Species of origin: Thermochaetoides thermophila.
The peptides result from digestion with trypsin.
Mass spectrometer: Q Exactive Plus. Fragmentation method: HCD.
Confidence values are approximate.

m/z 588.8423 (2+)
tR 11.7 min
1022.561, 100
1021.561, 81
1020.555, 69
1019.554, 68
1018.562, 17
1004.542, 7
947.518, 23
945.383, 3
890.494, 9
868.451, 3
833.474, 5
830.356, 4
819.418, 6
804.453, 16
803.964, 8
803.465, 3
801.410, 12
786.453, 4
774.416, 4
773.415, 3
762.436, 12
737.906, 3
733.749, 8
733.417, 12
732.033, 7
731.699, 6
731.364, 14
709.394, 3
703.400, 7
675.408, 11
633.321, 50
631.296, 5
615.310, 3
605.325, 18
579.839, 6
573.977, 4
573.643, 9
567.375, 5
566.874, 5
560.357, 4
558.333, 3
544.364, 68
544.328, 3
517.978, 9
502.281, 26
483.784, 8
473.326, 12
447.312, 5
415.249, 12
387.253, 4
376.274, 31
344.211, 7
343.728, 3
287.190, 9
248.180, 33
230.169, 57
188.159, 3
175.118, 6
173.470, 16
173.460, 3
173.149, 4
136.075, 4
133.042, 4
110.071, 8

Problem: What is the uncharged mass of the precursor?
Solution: Using (m/z − 1.00728) × 2, the mass is 1175.670 Da.

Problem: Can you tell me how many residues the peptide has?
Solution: 8 residues.

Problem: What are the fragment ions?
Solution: 230.169 -> cleaved tag; 287.190 -> b1; 344.211 -> b2; 376.274 -> y1; 387.253 -> a3; 415.249 -> b3; 447.312 -> y2; 502.281 -> b4; 544.364 -> y3; 579.839 -> prec-18^2+; 605.325 -> a5; 615.310 -> b5-18; 633.321 -> b5; 675.408 -> y4; 762.436 -> y5; 773.415 -> a7; 801.410 -> b7; 833.474 -> y6; 890.494 -> y7

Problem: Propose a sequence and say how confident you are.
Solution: (tmt)-GGASMPAK(tmt) (prob. 99%)

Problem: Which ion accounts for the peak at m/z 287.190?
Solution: The peak at m/z 287.190 is assigned to b1, which represents the first residue (G), charge 1+.

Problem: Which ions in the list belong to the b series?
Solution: b1, b2, b3, b4, b5 and b7.

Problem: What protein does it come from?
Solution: Putative bhlh/zip transcription factor (CTHT_0009920, G0S0G3, Chaetomium thermophilum), residues 250 to 257.